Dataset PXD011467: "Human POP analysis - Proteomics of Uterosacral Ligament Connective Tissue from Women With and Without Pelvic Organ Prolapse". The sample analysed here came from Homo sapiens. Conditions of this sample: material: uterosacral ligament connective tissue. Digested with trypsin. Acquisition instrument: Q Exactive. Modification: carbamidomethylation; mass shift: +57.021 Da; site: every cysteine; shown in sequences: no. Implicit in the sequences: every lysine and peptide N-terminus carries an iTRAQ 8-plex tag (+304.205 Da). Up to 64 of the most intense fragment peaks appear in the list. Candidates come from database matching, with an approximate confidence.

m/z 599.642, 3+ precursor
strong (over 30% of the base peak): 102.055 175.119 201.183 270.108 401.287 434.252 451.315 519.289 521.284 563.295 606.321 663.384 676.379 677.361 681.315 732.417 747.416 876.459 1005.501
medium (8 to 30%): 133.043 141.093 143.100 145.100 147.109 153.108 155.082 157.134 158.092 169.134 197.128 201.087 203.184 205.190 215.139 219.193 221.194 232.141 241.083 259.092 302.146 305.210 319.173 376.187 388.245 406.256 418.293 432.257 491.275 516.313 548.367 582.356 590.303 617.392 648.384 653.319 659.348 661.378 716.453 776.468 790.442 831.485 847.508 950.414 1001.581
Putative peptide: TDCPGDALFDLLR
Est. probability: 0.99
PTMs: only the fixed ones | Chemical formula: C71[13C]7H125N20[15N]O25S | Matched intensity: 26% | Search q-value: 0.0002 | Source protein: N-acetylmuramoyl-L-alanine amidase (PGLYRP2, Q96PD5) | Taxon: Homo sapiens | Observed mass: 1795.904 Da
Fragment annotation: y1 (175.119) | b2 (521.284) | y5 (663.384) | PGD internal (270.108) | y3 (401.287) | b3 (681.315) | y1-NH3 (158.092) | y4 (516.313) | y6 (776.468) | imm(C(cam)) (133.043) | intact tag (305.210) | y7 (847.508) | b1 (406.256) | b6 (950.414) | a3 (653.319) | LFD internal (376.187)
Looks chimeric with: EELAEELASSLSGR/3 at m/z 598.98, with y2 (232.141) | y3 (319.173) | y4 (432.257) | y5 (519.289) | b2 (563.295) | y6 (606.321) | b3 (676.379) | y7 (677.361) | b4 (747.416) | y8 (790.442) | b5 (876.459) | b6 (1005.501)